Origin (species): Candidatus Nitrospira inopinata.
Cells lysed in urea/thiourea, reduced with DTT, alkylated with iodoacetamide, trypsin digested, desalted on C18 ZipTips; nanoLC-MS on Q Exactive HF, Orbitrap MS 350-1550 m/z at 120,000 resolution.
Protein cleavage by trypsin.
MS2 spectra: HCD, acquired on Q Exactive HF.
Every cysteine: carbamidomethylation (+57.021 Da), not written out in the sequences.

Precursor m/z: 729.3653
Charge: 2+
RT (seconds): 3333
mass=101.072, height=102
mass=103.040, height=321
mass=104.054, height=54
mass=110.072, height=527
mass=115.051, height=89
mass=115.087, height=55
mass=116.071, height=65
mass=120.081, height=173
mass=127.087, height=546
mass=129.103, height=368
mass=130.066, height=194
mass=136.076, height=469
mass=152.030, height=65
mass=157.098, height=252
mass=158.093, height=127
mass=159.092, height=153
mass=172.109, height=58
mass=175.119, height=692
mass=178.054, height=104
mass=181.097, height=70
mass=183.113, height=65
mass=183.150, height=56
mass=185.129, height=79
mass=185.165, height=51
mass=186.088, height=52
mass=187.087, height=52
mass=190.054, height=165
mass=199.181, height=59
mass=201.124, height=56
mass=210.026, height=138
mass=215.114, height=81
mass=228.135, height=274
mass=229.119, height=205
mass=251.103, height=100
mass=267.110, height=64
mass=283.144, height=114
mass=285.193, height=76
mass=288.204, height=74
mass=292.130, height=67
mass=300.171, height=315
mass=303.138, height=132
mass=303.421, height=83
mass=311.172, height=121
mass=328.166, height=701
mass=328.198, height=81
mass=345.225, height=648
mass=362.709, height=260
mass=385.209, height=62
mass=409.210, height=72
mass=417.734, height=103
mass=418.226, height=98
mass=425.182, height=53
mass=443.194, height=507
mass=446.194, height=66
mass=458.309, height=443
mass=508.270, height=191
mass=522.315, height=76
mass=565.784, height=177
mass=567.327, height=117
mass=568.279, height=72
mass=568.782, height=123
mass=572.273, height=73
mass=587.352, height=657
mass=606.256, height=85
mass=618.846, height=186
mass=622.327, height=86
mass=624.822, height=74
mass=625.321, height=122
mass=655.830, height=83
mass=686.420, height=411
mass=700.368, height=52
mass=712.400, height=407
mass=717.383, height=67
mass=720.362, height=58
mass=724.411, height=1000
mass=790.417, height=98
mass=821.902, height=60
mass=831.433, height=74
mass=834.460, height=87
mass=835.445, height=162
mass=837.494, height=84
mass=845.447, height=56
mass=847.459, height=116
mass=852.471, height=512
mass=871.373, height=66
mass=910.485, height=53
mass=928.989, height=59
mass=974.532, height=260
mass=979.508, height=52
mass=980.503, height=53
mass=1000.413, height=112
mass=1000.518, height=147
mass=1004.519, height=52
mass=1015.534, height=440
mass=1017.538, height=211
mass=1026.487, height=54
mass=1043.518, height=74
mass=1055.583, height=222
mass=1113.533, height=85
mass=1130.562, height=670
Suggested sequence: [Formyl]-WLDYQHEIGLR
Match confidence: fairly confident
Modifications: formylation on the N-terminus; Formula: C67H96N18O19; Calculated mass: 1456.7099 Da; Error: +4.2 ppm; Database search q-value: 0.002; From protein: Protogloblin ApPgb (NITINOP_1476, A0A0S4KPT6); Species: Candidatus Nitrospira; Measured neutral mass: 1456.716 Da; Stretches of unproven order: none
Interpreted peaks: [(101.07, "Q immonium"), (110.07, "H immonium"), (136.08, "Y immonium"), (158.09, "y1-NH3"), (159.09, "W immonium"), (175.12, "y1"), (187.09, "a1"), (201.12, "internal LD-CO"), (229.12, "internal LD"), (267.11, "internal HE"), (288.20, "y2"), (292.13, "internal YQ"), (300.17, "a2"), (328.17, "b2"), (328.20, "y3-NH3"), (345.23, "y3"), (362.71, "y6++"), (417.73, "y7-H2O++"), (418.23, "y7-NH3++"), (425.18, "b3-H2O"), (443.19, "b3"), (458.31, "y4"), (508.27, "y8++"), (565.78, "y9++"), (587.35, "y5"), (606.26, "b4"), (622.33, "y10++"), (720.36, "prec-H2O++"), (724.41, "y6"), (834.46, "y7-H2O"), (835.45, "y7-NH3"), (852.47, "y7"), (871.37, "b6"), (1000.41, "b7"), (1015.53, "y8"), (1113.53, "y9-NH3"), (1130.56, "y9")]